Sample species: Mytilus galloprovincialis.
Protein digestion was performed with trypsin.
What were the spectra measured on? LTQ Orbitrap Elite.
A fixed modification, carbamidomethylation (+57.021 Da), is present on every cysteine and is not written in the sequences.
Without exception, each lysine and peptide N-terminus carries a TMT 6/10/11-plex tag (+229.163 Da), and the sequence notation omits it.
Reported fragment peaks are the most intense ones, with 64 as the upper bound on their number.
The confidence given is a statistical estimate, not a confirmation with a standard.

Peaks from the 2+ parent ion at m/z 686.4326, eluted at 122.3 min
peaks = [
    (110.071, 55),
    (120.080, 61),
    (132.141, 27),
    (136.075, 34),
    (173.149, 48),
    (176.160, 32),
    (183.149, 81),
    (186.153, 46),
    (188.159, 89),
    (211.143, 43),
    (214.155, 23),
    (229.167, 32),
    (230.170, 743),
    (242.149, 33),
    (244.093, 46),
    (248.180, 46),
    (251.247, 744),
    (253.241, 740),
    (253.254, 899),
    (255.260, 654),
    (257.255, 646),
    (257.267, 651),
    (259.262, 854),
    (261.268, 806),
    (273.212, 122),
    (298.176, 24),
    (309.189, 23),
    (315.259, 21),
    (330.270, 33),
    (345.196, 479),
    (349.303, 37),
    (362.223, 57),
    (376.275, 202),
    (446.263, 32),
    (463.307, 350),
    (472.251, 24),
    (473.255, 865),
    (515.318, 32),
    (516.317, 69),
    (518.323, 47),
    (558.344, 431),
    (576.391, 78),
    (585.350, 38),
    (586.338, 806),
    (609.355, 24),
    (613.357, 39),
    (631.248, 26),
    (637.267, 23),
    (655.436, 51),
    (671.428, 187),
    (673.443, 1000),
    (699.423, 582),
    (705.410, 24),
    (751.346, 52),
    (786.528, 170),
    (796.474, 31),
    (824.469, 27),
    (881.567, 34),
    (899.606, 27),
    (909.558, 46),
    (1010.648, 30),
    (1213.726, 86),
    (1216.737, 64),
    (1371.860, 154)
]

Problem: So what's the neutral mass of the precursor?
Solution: 1370.851 Da, found by subtracting 1.00728 from the m/z and multiplying the difference by 2.

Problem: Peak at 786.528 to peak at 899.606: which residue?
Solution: With a residue mass of 113.084, leucine or isoleucine (L/I) matches the gap of 113.078.

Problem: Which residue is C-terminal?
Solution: The residue is lysine (K).

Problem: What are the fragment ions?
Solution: 376.275: y_1, 463.307: y_2, 576.391: y_3, 673.443: y_4, 786.528: y_5, 899.606: y_6, 345.196: b_1, 473.255: b_2, 586.338: b_3, 699.423: b_4, 796.474: b_5, 909.558: b_6, 655.436: y_4-H2O, 1010.648: y_7-NH3, 558.344: a_3, 671.428: a_4, 881.567: a_6, 1371.860: precursor, 298.176: internal-PIS, 230.170: tag ion

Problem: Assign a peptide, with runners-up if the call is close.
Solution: DQLLPISK - confident

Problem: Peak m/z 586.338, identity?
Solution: m/z 586.338 is assigned as b_3, that is, the first 3 residues (DQL), charge 1+.

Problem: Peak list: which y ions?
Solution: y1, y2, y3, y4, y5 and y6.

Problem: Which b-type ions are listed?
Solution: b1, b2, b3, b4, b5 and b6.